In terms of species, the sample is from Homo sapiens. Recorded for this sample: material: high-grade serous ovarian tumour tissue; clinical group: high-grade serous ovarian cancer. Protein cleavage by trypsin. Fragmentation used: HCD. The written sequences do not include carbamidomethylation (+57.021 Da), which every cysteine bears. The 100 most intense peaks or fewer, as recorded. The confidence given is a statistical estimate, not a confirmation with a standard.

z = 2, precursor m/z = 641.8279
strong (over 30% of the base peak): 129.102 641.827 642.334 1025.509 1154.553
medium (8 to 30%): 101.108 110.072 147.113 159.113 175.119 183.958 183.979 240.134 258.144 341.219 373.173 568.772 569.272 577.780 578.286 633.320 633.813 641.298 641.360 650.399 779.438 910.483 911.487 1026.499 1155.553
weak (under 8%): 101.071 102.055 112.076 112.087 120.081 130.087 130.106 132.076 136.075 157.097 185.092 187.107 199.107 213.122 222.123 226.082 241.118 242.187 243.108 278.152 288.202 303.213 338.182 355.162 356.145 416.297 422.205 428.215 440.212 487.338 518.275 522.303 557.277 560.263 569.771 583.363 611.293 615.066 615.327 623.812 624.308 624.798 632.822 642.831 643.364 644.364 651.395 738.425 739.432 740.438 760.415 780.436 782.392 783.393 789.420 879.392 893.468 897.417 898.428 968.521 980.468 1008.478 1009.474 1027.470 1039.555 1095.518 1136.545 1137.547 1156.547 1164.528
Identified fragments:
147.113: y1 +K
303.213: y2 +R
416.297: y3 +L
487.338: y4 +A
650.399: y5 +Y
779.438: y6 +E
910.483: y7 +M
1025.509: y8 +D
1154.553: y9 +E
577.780: y9++
258.144: b2 +KE
373.173: b3 +D
1136.545: b9
568.772: b9++
129.102: y1-H2O
130.087: y1-NH3
893.468: y7-NH3
1008.478: y8-NH3
569.272: y9-NH3++
240.134: b2-H2O
241.118: b2-NH3
355.162: b3-H2O
356.145: b3-NH3
560.263: b9-NH3++
101.108: a1
632.822: precursor-H2O++
633.320: precursor-NH3++
641.827: precursor++
102.055: immonium E
112.087: immonium R-NH3
136.075: immonium Y
130.106: y1-H2O iso1
569.771: y9-NH3++ iso1
578.286: y9++ iso1
642.334: precursor++ iso1
642.831: precursor++ iso2
780.436: y6 iso1
911.487: y7 iso1
1009.474: y8-NH3 iso1
1137.547: b9 iso1
1155.553: y9 iso1
1156.547: y9 iso2
Best hit: KEDMEYALRK
P(correct): 0.99
PTMs: none
Monoisotopic mass: 1281.6387 Da
Bonds covered: 9 of 9
Protein match: Serine/arginine-rich splicing factor 9 (SRSF9, Q13242)
Organism: Homo sapiens
Precursor neutral mass: 1281.641 Da
Residues the ladder does not order: none